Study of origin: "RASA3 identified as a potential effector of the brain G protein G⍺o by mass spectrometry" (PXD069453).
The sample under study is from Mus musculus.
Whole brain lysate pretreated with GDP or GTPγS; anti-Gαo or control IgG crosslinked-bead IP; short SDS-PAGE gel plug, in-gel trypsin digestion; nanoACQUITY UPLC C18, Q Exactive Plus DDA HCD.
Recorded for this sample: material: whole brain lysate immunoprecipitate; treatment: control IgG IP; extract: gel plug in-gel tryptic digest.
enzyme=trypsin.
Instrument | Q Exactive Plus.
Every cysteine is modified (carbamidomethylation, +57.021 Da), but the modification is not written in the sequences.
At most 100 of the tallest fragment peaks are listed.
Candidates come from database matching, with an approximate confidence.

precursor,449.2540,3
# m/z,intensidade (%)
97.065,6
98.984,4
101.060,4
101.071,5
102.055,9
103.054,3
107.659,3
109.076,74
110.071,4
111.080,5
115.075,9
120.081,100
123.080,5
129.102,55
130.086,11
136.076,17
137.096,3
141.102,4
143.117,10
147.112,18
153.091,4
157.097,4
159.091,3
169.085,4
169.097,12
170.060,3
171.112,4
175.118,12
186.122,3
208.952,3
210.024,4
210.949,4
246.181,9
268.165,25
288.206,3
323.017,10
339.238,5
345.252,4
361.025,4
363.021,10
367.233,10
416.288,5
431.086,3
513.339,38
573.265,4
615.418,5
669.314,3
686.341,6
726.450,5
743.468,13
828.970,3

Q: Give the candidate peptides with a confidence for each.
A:
* GKNASDLFPAVVK: high

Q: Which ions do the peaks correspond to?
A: y(1) 147.112, y(2) 246.181, y(3) 345.252, y(4) 416.288, y(5) 513.339, b(2) 186.122, b(6) 573.265, b(7) 686.341, y(1)-H2O 129.102, y(1)-NH3 130.086, b(2)-NH3 169.097, b(7)-NH3 669.314, PAV internal 268.165, PAVV internal 367.233, Imm-F 120.081

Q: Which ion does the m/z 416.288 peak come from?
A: Ion: y(4). m/z: 416.288. Corresponds to the last 4 residues (AVVK), charge 1+.

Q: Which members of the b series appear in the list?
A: b2, b6 and b7.

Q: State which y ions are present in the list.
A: y1, y2, y3, y4 and y5.